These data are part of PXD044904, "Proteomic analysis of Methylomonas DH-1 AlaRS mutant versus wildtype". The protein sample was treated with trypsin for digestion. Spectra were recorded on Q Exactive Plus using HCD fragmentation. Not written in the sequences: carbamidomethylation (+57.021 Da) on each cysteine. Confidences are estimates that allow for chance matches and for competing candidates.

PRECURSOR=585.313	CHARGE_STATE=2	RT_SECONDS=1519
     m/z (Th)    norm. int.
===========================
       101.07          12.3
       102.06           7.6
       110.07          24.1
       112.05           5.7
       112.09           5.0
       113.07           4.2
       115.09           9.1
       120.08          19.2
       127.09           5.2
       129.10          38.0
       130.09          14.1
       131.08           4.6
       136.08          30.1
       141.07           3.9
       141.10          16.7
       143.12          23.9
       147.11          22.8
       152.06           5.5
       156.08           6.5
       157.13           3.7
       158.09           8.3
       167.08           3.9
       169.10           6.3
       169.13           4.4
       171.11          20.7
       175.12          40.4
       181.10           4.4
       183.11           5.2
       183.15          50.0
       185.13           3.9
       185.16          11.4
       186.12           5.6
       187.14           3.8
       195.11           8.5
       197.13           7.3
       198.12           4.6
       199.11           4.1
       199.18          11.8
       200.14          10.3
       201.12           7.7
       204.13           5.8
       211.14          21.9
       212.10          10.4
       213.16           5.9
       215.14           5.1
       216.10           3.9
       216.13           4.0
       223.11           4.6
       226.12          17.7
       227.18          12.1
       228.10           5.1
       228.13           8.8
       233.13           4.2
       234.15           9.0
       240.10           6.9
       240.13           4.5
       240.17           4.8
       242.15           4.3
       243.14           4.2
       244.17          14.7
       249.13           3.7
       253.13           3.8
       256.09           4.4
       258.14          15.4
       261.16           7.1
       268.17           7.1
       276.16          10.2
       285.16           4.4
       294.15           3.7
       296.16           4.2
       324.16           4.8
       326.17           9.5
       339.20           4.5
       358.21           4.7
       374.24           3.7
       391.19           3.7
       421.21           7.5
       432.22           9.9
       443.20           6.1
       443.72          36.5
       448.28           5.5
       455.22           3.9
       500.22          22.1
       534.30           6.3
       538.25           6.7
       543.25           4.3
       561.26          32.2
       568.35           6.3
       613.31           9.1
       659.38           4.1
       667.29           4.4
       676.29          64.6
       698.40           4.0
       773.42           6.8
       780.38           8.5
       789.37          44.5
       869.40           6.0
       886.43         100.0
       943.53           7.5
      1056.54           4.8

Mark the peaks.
[(175.12, "y1 +R"), (432.22, "y3 +QE"), (561.26, "y4 +E"), (676.29, "y5 +D"), (789.37, "y6 +L"), (886.43, "y7 +P"), (443.72, "y7++"), (1056.54, "y9 +GI"), (171.11, "b2 +LG"), (158.09, "y1-NH3"), (543.25, "y4-H2O"), (869.40, "y7-NH3"), (143.12, "a2"), (268.17, "int. GIP"), (326.17, "int. PLD"), (455.22, "int. PLDE"), (101.07, "immonium Q"), (102.06, "immonium E"), (112.09, "immonium R-NH3")]

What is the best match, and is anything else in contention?
LGIPLDEQER [secure]

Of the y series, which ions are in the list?
y1, y3, y4, y5, y6, y7 and y9.